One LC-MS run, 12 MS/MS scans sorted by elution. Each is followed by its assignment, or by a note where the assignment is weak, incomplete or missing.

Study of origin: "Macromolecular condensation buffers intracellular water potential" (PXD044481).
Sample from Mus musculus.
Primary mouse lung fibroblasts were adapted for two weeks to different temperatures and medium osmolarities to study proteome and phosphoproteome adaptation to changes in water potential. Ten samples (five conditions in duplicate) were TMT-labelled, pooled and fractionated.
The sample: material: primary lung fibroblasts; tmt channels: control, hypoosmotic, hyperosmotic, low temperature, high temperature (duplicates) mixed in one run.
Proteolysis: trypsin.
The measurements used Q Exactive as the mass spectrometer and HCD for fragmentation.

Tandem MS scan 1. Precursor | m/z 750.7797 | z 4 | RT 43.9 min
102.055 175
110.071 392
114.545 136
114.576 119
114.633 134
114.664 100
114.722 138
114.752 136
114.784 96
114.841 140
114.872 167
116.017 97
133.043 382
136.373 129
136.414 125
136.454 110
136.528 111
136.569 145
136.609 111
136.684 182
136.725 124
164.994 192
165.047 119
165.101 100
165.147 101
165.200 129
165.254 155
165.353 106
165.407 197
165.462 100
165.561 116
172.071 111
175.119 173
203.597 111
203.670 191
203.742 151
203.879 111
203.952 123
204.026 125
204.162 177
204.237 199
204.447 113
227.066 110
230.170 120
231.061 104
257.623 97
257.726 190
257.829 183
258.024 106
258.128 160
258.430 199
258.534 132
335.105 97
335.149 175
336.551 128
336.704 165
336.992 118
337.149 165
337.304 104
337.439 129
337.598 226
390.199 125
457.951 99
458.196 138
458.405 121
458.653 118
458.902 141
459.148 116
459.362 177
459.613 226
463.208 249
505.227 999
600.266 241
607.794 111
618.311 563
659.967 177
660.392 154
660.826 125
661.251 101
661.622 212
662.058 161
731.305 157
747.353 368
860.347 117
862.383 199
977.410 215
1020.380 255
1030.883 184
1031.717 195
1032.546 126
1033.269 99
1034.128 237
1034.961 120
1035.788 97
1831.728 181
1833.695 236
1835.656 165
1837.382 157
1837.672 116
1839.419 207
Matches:
  (+229.16)-C(+57.02)DLEDDC(+57.02)GDNSDESHC(+57.02)EMHQC(+57.02)R selected as M+2: very high, 98%
Modifications: a TMT 6/10/11-plex tag on the N-terminus, carbamidomethylation on C1, carbamidomethylation on C7, carbamidomethylation on C16 and carbamidomethylation on C21; Matched intensity: 29%; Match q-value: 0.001
Peaks accounted for:
102.055 → immonium E
110.071 → immonium H
133.043 → immonium C(cam)
175.119 → y1
230.170 → intact tag
335.149 → y2
390.199 → b1
463.208 → y3
505.227 → b2
600.266 → y4
618.311 → b3
731.305 → y5
747.353 → b4
860.347 → y6
862.383 → b5
977.410 → b6
1020.380 → y7

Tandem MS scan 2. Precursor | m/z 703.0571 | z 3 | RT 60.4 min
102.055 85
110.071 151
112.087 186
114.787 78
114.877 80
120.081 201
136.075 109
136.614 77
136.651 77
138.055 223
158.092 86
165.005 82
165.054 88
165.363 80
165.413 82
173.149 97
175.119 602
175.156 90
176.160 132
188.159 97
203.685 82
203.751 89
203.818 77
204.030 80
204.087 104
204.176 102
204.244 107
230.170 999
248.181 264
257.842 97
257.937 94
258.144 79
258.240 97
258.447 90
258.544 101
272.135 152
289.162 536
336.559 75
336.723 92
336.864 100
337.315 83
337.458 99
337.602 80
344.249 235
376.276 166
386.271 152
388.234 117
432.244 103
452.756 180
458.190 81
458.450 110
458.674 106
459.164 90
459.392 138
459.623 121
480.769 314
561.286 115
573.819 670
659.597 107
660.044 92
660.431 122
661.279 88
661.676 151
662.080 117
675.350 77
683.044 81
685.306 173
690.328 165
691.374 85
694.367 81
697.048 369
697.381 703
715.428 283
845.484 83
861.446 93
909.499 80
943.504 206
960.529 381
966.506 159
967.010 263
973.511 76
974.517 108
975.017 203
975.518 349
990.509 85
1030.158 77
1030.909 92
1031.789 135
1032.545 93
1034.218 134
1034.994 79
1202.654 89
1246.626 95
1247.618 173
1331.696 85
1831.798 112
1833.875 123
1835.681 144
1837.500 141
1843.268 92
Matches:
  (+229.16)-RLASTSDIEEK(+229.16)ENR selected as M+1: moderate, 70%
  something else: very low, 30%
Peaks accounted for:
102.055 → immonium E
112.087 → immonium R-NH3
158.092 → y1-NH3
175.119 → y1
230.170 → intact tag
272.135 → y2-NH3
289.162 → y2
386.271 → b1
388.234 → y4²⁺
452.756 → y5²⁺
480.769 → b7²⁺
573.819 → y7²⁺
697.048 → prec-NH3³⁺
697.381 → prec-NH3³⁺ isotope
909.499 → b12²⁺
943.504 → b7-NH3
960.529 → b7
1202.654 → b9
1331.696 → b10

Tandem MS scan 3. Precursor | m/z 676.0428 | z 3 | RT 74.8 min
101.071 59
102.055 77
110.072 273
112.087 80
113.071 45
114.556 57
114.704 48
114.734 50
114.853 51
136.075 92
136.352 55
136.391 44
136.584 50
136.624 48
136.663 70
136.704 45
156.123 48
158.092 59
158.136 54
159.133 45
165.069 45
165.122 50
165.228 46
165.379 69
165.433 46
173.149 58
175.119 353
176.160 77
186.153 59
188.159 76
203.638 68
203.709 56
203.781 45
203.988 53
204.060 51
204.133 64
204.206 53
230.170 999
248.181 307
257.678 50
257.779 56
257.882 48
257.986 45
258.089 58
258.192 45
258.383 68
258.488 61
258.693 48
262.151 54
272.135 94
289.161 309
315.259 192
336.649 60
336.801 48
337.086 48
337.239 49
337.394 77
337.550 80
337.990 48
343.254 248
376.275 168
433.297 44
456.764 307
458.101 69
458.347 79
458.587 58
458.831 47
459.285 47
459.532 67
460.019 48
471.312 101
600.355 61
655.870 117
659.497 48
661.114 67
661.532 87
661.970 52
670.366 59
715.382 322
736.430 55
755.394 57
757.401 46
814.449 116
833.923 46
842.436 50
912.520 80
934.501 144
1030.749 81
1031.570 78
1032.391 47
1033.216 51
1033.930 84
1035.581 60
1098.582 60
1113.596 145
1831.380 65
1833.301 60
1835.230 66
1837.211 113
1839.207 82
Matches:
  (+229.16)-IQEDVLADK(+229.16)HENR selected as M+1: very high, 99%
Modifications: a TMT 6/10/11-plex tag on the N-terminus and a TMT 6/10/11-plex tag on K9; Matched intensity: 44%; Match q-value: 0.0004
Peaks accounted for:
101.071 → immonium Q
102.055 → immonium E
110.072 → immonium H
112.087 → immonium R-NH3
158.092 → y1-NH3
175.119 → y1
230.170 → intact tag
272.135 → y2-NH3
289.161 → y2
315.259 → a1
343.254 → b1
456.764 → y5²⁺
471.312 → b2
600.355 → b3
655.870 → y9²⁺
715.382 → b4
814.449 → b5
912.520 → y5
1098.582 → y7
1113.596 → b8

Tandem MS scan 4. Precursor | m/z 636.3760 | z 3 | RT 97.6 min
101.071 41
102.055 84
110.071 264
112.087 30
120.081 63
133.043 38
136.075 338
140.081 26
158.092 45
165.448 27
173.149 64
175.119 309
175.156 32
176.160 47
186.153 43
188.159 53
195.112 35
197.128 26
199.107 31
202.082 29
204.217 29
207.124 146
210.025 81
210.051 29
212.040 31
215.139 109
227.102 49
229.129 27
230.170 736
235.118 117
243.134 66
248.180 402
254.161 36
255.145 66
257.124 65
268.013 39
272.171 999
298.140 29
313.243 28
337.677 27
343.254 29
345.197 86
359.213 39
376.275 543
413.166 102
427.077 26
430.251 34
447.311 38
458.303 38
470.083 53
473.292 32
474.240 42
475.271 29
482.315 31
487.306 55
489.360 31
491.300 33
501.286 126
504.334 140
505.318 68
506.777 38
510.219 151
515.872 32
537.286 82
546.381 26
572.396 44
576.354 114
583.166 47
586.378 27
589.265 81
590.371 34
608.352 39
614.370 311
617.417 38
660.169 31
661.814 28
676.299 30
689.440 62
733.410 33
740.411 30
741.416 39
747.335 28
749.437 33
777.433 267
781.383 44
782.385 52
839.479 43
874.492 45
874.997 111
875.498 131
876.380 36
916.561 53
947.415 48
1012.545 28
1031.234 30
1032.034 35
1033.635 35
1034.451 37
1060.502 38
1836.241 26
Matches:
  (+229.16)-DEDSAEALLK(+229.16)K(+229.16) selected as M+1: high, 90%
Modifications: a TMT 6/10/11-plex tag on the N-terminus, a TMT 6/10/11-plex tag on K10 and a TMT 6/10/11-plex tag on K11; Matched intensity: 20%; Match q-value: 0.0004
Peaks accounted for:
102.055 → immonium E
230.170 → intact tag
345.197 → b1
376.275 → y1
474.240 → b2
515.872 → y5²⁺
589.265 → b3
676.299 → b4
747.335 → b5
876.380 → b6
947.415 → b7
1060.502 → b8

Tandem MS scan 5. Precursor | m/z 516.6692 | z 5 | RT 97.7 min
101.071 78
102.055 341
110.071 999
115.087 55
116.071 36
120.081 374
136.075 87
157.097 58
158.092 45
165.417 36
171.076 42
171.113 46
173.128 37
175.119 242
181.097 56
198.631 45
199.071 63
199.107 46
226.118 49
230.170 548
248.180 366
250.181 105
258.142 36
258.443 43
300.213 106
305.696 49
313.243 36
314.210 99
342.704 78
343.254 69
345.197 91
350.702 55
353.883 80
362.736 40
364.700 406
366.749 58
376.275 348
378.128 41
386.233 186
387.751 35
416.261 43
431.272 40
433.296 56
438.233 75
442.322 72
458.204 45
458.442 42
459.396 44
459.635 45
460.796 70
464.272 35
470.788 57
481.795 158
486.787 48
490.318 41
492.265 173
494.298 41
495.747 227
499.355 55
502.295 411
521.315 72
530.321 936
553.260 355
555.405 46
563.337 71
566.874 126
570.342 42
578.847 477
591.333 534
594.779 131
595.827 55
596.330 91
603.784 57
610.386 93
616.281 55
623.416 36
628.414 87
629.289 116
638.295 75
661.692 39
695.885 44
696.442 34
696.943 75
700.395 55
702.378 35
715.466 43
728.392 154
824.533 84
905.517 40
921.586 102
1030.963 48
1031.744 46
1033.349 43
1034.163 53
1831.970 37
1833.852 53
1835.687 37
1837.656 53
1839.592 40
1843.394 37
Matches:
  (+229.16)-DFVHFDDTSEPPTETVRK(+229.16) selected as M+1: very high, 99%
Modifications: a TMT 6/10/11-plex tag on the N-terminus and a TMT 6/10/11-plex tag on K18; Matched intensity: 61%; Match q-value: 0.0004
Peaks accounted for:
102.055 → immonium E
110.071 → immonium H
120.081 → immonium F
171.113 → internal PT-CO
181.097 → internal PT-H2O
199.107 → internal PT
230.170 → intact tag
345.197 → b1
353.883 → y7³⁺
364.700 → b4²⁺
366.749 → y4²⁺
376.275 → y1
378.128 → internal FDD
386.233 → y8³⁺
431.272 → y5²⁺
438.233 → b5²⁺
464.272 → a2
481.795 → y6²⁺
492.265 → b2
495.747 → b6²⁺
521.315 → y7-H2O²⁺
530.321 → y7²⁺
553.260 → b7²⁺
563.337 → a3
578.847 → y8²⁺
591.333 → b3
594.779 → b8-H2O²⁺
603.784 → b8²⁺
638.295 → b9-H2O²⁺
700.395 → a4
715.466 → y4-NH3
728.392 → b4

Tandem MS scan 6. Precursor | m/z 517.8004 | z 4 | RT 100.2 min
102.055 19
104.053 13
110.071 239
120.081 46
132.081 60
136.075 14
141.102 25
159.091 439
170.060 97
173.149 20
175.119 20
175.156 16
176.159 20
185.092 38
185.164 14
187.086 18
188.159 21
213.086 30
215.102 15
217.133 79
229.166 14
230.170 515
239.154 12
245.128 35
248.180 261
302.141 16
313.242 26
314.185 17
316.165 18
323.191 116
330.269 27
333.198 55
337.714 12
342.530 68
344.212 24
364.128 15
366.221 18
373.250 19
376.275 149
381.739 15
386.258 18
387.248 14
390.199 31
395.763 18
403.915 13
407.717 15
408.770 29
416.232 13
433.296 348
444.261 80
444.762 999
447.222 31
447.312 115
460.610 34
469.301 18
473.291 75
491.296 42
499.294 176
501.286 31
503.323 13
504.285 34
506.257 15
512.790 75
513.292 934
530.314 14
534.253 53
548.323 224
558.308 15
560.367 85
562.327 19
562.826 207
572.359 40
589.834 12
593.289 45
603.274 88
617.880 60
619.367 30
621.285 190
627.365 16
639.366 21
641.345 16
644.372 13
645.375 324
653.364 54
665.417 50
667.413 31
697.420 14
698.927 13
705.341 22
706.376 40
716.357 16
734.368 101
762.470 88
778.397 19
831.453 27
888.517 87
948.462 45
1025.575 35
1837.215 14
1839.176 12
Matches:
  (+229.16)-C(+57.02)GSSLVDK(+229.16)PFAAK(+229.16) selected as M+1: very high, 99%
Modifications: a TMT 6/10/11-plex tag on the N-terminus, carbamidomethylation on C1, a TMT 6/10/11-plex tag on K8 and a TMT 6/10/11-plex tag on K13; Matched intensity: 36%; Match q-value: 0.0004
Peaks accounted for:
120.081 → immonium F
230.170 → intact tag
316.165 → internal PFA
376.275 → y1
381.739 → y5²⁺
390.199 → b1
447.222 → b2
447.312 → y2
506.257 → a3
513.292 → prec-NH3⁴⁺
534.253 → b3
560.367 → y6²⁺
572.359 → internal VDK(+229.16)
593.289 → a4
603.274 → b4-H2O
617.880 → y7²⁺
621.285 → b4
653.364 → b8²⁺
665.417 → y4
667.413 → y8²⁺
706.376 → a5
716.357 → b5-H2O
734.368 → b5
762.470 → y5
948.462 → b7

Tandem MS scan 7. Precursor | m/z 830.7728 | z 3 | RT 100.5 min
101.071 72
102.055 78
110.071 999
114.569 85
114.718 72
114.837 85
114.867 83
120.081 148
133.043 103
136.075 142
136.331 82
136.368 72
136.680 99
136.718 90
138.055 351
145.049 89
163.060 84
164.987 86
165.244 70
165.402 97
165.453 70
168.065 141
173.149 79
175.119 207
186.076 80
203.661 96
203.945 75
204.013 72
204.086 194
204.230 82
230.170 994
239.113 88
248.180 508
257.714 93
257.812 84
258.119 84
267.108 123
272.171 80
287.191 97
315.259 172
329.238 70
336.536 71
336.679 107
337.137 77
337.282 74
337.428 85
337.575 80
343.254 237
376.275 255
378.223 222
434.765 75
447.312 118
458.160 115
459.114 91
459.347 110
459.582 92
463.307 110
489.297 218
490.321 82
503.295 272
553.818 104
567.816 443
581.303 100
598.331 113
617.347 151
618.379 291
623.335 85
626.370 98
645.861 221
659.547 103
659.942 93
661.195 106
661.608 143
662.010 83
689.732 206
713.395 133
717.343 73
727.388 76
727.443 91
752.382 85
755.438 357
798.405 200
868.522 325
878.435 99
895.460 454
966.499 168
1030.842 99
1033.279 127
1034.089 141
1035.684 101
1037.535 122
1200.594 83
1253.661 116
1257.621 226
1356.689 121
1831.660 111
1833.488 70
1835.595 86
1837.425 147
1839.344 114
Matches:
  (+229.16)-LFQHLHEVGYAAPP(+15.99)SPPQTR: moderate, 70%
  something else: very low, 30%
Peaks accounted for:
101.071 → immonium Q
102.055 → immonium E
110.071 → immonium H
120.081 → immonium F
136.075 → immonium Y
175.119 → y1
230.170 → intact tag
239.113 → internal HE-CO
267.108 → internal HE
315.259 → a1
343.254 → b1
378.223 → b4²⁺
434.765 → b5²⁺
490.321 → b2
503.295 → b6²⁺
567.816 → b7²⁺
581.303 → y5-NH3
598.331 → y5
617.347 → b8²⁺
618.379 → b3
645.861 → b9²⁺
727.388 → b10²⁺
727.443 → a4
755.438 → b4
798.405 → y7
868.522 → b5
878.435 → y8-NH3
895.460 → y8
966.499 → y9
1037.535 → y10
1200.594 → y11
1257.621 → y12
1356.689 → y13

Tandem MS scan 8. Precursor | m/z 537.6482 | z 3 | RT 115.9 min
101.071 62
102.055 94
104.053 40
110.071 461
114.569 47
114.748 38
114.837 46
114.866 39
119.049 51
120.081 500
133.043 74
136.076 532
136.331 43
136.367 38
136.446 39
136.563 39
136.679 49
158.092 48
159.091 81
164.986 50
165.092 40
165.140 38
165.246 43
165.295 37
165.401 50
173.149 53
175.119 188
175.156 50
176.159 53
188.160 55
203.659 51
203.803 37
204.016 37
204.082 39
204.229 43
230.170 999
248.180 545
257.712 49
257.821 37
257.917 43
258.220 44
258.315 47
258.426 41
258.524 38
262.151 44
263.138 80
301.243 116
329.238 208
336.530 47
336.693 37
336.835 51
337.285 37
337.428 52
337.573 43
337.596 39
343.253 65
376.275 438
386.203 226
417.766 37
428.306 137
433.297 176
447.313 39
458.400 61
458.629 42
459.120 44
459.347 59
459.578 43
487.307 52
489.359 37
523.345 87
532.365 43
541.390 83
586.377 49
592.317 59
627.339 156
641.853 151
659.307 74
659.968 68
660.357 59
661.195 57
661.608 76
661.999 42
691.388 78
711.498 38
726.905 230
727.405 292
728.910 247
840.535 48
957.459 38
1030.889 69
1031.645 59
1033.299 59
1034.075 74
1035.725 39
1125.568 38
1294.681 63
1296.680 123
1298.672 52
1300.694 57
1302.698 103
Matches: unknown

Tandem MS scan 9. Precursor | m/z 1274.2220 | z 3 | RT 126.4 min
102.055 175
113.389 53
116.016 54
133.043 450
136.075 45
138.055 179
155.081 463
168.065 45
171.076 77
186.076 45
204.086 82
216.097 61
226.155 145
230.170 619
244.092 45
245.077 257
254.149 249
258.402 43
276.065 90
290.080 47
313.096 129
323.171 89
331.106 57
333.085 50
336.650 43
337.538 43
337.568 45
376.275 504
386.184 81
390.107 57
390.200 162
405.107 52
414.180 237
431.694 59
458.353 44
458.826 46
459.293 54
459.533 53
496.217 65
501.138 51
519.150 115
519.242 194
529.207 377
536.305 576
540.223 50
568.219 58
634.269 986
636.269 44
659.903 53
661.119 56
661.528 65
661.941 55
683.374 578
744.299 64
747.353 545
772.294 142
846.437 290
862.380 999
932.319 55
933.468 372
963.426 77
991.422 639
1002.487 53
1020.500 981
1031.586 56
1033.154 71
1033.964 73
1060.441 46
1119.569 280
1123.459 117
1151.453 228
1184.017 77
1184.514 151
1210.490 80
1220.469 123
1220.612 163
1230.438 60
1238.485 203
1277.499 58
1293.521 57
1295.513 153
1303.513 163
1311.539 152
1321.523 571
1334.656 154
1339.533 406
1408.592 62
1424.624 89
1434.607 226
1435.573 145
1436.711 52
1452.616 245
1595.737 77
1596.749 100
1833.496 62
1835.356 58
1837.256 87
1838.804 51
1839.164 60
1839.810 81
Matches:
  (+229.16)-C(+57.02)EDIDEC(+57.02)STIPGVC(+57.02)DGGEC(+57.02)TNTVSSYFC(+57.02)K(+229.16) selected as M+2: very high, 99%
Modifications: a TMT 6/10/11-plex tag on the N-terminus, carbamidomethylation on C1, carbamidomethylation on C7, carbamidomethylation on C14, carbamidomethylation on C19, carbamidomethylation on C28 and a TMT 6/10/11-plex tag on K29; Matched intensity: 79%; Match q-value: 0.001
Peaks accounted for:
102.055 → immonium E
133.043 → immonium C(cam)
136.075 → immonium Y
155.081 → internal PG
216.097 → internal TN
230.170 → intact tag
244.092 → internal GGE
245.077 → internal ED
254.149 → internal PGV
276.065 → internal C(+57.02)D
290.080 → internal EC(+57.02)
333.085 → internal C(+57.02)DG
376.275 → y1
390.107 → internal C(+57.02)DGG
390.200 → b1
405.107 → internal DEC(+57.02)
414.180 → internal PGVC(+57.02)
519.242 → b2
529.207 → internal PGVC(+57.02)D
536.305 → y2
634.269 → b3
683.374 → y3
747.353 → b4
846.437 → y4
862.380 → b5
933.468 → y5
963.426 → a6
991.422 → b6
1002.487 → y6-H2O
1020.500 → y6
1119.569 → y7
1123.459 → a7
1151.453 → b7
1184.017 → y19²⁺
1184.514 → y19²⁺ isotope
1210.490 → a8
1220.469 → b8-H2O
1220.612 → y8
1238.485 → b8
1311.539 → a9
1321.523 → b9-H2O
1334.656 → y9
1339.533 → b9
1424.624 → a10
1434.607 → b10-H2O
1452.616 → b10
1595.737 → y11
1596.749 → y11 isotope

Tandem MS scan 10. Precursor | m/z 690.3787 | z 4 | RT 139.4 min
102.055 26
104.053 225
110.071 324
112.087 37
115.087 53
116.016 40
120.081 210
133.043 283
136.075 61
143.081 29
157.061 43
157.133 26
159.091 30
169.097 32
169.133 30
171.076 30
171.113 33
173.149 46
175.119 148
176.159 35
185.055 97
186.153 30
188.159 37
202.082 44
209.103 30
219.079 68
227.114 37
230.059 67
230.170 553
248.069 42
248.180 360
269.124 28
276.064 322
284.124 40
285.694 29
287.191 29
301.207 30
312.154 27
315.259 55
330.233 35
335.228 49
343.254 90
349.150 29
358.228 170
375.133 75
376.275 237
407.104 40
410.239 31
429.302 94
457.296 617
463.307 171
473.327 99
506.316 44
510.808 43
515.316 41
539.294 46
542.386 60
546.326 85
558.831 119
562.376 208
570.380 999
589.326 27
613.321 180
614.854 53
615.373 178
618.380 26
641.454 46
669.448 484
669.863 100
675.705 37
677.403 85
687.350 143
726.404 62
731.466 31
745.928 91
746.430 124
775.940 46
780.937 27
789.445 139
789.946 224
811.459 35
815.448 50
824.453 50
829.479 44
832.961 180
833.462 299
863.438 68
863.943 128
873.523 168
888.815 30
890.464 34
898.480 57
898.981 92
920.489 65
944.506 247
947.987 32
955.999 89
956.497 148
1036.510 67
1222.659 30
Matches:
  (+229.16)-GAVLVC(+57.02)DM(+15.99)SSNFLSRPVDVSK(+229.16) selected as M+3: high, 90%
Modifications: a TMT 6/10/11-plex tag on the N-terminus, carbamidomethylation on C6, oxidation on M8 and a TMT 6/10/11-plex tag on K21; Matched intensity: 64%; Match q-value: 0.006
Peaks accounted for:
104.053 → immonium M
112.087 → immonium R-NH3
120.081 → immonium F
133.043 → immonium C(cam)
171.113 → internal AV
202.082 → internal SN
230.170 → intact tag
248.069 → internal C(+57.02)D-CO
276.064 → internal C(+57.02)D
287.191 → b1
312.154 → internal PVD
330.233 → a2
349.150 → internal SNF
358.228 → b2
375.133 → internal VC(+57.02)D
376.275 → y1
429.302 → a3
457.296 → b3
463.307 → y2
515.316 → y7²⁺
542.386 → a4
558.831 → y8²⁺
562.376 → y3
570.380 → b4
615.373 → y9²⁺
641.454 → a5
669.448 → b5
677.403 → y4
745.928 → y11²⁺
746.430 → y11²⁺ isotope
780.937 → y12-NH3²⁺
789.445 → y12²⁺
789.946 → y12²⁺ isotope
824.453 → y13-NH3²⁺
829.479 → b6
832.961 → y13²⁺
833.462 → y13²⁺ isotope
873.523 → y6
944.506 → b7

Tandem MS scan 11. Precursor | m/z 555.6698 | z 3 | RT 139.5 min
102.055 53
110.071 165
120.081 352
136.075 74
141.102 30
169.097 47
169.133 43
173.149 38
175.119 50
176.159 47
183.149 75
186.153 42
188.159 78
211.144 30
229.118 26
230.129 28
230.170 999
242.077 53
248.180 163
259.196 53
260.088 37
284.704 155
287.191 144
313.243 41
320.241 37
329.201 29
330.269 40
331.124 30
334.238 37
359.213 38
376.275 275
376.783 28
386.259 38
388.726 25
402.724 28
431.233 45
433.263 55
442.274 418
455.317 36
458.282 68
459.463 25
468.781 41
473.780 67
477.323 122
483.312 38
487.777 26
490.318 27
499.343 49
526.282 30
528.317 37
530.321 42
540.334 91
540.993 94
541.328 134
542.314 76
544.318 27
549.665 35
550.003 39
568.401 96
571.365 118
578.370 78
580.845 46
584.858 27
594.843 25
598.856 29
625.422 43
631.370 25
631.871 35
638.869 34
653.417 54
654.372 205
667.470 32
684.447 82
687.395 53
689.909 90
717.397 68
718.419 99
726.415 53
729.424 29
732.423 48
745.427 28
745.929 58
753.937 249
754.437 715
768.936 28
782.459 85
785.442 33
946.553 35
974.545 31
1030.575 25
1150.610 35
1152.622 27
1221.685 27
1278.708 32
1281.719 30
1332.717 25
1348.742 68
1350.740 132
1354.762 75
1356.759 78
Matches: no reliable match

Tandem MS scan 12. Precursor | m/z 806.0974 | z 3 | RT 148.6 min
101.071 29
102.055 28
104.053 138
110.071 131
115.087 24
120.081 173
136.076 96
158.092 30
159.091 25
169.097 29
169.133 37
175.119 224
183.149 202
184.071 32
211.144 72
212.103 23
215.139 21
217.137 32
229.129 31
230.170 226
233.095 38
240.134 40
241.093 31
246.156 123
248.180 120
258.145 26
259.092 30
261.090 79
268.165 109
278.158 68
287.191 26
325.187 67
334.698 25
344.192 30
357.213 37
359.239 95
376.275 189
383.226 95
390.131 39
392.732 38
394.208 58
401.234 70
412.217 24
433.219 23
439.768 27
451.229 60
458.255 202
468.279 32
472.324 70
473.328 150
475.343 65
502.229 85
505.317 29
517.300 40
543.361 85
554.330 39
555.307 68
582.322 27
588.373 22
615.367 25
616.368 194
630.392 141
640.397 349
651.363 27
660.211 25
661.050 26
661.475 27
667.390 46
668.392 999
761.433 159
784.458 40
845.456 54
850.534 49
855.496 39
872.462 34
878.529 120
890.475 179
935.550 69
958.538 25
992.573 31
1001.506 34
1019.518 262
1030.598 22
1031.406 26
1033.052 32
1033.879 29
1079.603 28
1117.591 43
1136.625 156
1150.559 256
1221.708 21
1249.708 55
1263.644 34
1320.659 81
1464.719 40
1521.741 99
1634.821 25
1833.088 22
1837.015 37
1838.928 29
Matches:
  (+229.16)-GNGPLPLGGSGLM(+15.99)EEMSALLAR selected as M+1: high, 90%
Modifications: a TMT 6/10/11-plex tag on the N-terminus and oxidation on M13; Matched intensity: 61%; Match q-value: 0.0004
Peaks accounted for:
102.055 → immonium E
104.053 → immonium M
158.092 → y1-NH3
175.119 → y1
183.149 → internal PL-CO
211.144 → internal PL
229.129 → y2-NH3
230.170 → intact tag
233.095 → internal EM-CO
240.134 → internal SGL-H2O
246.156 → y2
258.145 → internal SGL
259.092 → internal EE
261.090 → internal EM
268.165 → internal GPL
287.191 → b1
325.187 → internal PLGG
359.239 → y3
383.226 → b2-H2O
390.131 → internal EEM
401.234 → b2
412.217 → internal PLGGS
458.255 → b3
472.324 → y4
543.361 → y5
555.307 → b4
630.392 → y6
640.397 → a5
651.363 → b5-NH3
668.392 → b5
761.433 → y7
850.534 → a7
872.462 → y8-H2O
878.529 → b7
890.475 → y8
935.550 → b8
992.573 → b9
1001.506 → y9-H2O
1019.518 → y9
1079.603 → b10
1136.625 → b11
1221.708 → a12
1249.708 → b12